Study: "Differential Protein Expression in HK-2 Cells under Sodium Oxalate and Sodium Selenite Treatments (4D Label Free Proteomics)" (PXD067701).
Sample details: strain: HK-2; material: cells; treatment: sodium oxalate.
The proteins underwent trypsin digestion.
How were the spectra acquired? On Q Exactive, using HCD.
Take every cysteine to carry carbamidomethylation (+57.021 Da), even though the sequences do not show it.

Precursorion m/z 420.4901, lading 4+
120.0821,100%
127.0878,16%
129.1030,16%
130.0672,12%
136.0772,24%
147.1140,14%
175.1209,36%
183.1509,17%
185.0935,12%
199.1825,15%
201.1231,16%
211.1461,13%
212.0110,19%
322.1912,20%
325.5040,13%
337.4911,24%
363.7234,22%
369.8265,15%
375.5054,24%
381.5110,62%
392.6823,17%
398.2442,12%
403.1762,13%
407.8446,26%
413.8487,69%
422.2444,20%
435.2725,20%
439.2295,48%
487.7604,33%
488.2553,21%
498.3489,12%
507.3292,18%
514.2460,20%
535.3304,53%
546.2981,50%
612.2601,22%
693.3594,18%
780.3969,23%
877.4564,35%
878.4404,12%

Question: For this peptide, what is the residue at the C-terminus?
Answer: Arginine, written R.

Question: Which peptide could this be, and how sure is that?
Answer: IPPLNLGPPSFPHHR - 0.99

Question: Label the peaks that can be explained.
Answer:
175.12	y1
546.30	y4
693.36	y5
780.40	y6
877.46	y7
439.23	y7^2
487.76	y8^2
325.50	y8^3
211.15	b2
535.33	b5
183.15	a2
185.09	PS internal
398.24	LNLG internal
422.24	PPLN internal
120.08	Imm-F

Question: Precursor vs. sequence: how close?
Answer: Since the calculated m/z is 420.4849, the error works out to +12.5 ppm.